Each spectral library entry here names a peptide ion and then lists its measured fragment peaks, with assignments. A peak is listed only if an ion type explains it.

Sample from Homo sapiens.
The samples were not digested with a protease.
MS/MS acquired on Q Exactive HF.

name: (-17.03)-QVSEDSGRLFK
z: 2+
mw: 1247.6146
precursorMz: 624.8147
Mz: [102.055, 120.081, 129.102, 130.086, 147.113, 183.113, 189.087, 199.071, 211.108, 217.081, 245.077, 276.170, 294.181, 298.140, 332.108, 354.214, 409.171, 411.728, 416.187, 421.685, 467.244, 476.249, 519.765, 615.810, 620.388, 707.420, 805.420, 822.445, 842.363, 927.454, 951.480, 955.441, 1038.520, 1102.521]
rel_int: [35, 60, 56, 47, 72, 48, 22, 27, 25, 46, 12, 10, 26, 32, 41, 23, 11, 12, 7, 10, 20, 8, 100, 28, 28, 79, 10, 85, 27, 15, 18, 30, 22, 44]
label: ["imm(E)", "imm(F)", "y1-H2O", "y1-NH3", "y1", "a2", "int SE-CO", "int SE-H2O", "b2", "int SE", "int ED", "y2-H2O", "y2", "b3", "int SED", "y6++", "b4-H2O", "y7++", "int DSGR", "b8++", "y8-H2O++", "y8++", "y9++", "prec-H2O++", "y5", "y6", "y7-NH3", "y7", "b8", "a9", "y8", "b9", "y9", "b10"]
P(correct): 0.99

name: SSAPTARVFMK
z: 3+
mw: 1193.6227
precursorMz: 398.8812
Mz: [84.081, 104.053, 120.081, 129.102, 130.086, 147.077, 147.113, 157.061, 175.072, 228.098, 278.153, 475.269, 510.785, 852.473, 949.524]
rel_int: [73, 13, 43, 100, 29, 37, 42, 22, 17, 16, 13, 79, 30, 15, 10]
label: ["imm(K-NH3)", "imm(M)", "imm(F)", "y1-H2O", "y1-NH3", "a2", "y1", "b2-H2O", "b2", "b3-H2O", "y2", "y8++", "y9++", "y7", "y8"]
P(correct): 0.99

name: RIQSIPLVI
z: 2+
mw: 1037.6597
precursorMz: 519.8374
Mz: [72.081, 86.097, 132.102, 183.149, 211.144, 213.160, 231.170, 234.139, 270.193, 290.681, 299.687, 310.213, 348.212, 398.252, 441.307, 457.288, 467.271, 485.282, 570.370, 580.358, 598.366, 695.419, 780.507, 808.503, 879.575, 907.571]
rel_int: [100, 43, 23, 10, 17, 1, 14, 1, 1, 4, 6, 5, 5, 2, 3, 2, 4, 11, 17, 1, 52, 2, 38, 60, 14, 7]
label: ["imm(V)", "imm(L/I)", "y1", "int IP-CO", "int IP", "y2-H2O", "y2", "b4-H2O++", "b2", "b5-H2O++", "b5++", "int PLV", "b6++", "b3", "y4", "a4", "b4-H2O", "b4", "a5", "b5-H2O", "b5", "b6", "a7", "b7", "a8", "b8"]
P(correct): 0.99

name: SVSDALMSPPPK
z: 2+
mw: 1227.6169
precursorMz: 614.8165
Mz: [86.097, 129.102, 147.112, 159.112, 187.108, 203.067, 244.164, 274.103, 300.157, 341.218, 438.270, 525.304, 656.343, 769.433, 840.462, 1042.526]
rel_int: [28, 14, 5, 100, 26, 5, 5, 10, 5, 10, 47, 11, 14, 10, 8, 23]
label: ["imm(L/I)", "y1-H2O", "y1", "a2", "b2", "int SD", "y2", "int SDA", "int DAL", "y3", "y4", "y5", "y6", "y7", "y8", "y10"]
P(correct): 0.99

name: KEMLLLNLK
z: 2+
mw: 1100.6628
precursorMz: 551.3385
Mz: [84.045, 84.081, 86.097, 87.055, 101.107, 102.055, 104.053, 129.102, 130.086, 147.112, 240.133, 242.184, 260.196, 341.217, 357.209, 374.173, 374.238, 487.257, 487.322, 542.820, 615.346, 842.474, 973.571]
rel_int: [7, 78, 48, 4, 8, 5, 4, 100, 7, 12, 2, 4, 5, 4, 3, 10, 7, 4, 6, 2, 2, 3, 7]
label: ["imm(E-H2O)", "imm(K-NH3)", "imm(L/I)", "imm(N)", "a1", "imm(E)", "imm(M)", "y1-H2O", "y1-NH3", "y1", "b2-H2O", "y2-H2O", "y2", "int LLN", "y3-NH3", "int EML", "y3", "int EMLL", "y4", "prec-NH3++", "b5", "b7", "y8"]
P(correct): 0.99

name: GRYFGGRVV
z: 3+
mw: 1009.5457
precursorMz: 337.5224
Mz: [72.081, 112.087, 115.050, 118.087, 120.081, 136.076, 197.103, 214.130, 217.155, 244.153, 271.151, 349.198, 370.219, 373.255, 377.193, 389.193, 397.706, 430.277, 487.298, 496.268, 524.261, 634.368]
rel_int: [11, 2, 1, 5, 100, 24, 21, 39, 2, 2, 9, 16, 3, 2, 29, 2, 7, 20, 66, 4, 3, 2]
label: ["imm(V)", "imm(R-NH3)", "int GG", "y1", "imm(F)", "imm(Y)", "b2-NH3", "b2", "y2", "y5++", "int GGR", "a3", "int GGRV", "y3", "b3", "b7-NH3++", "b7++", "y4", "y5", "a4", "b4", "y6"]
P(correct): 0.99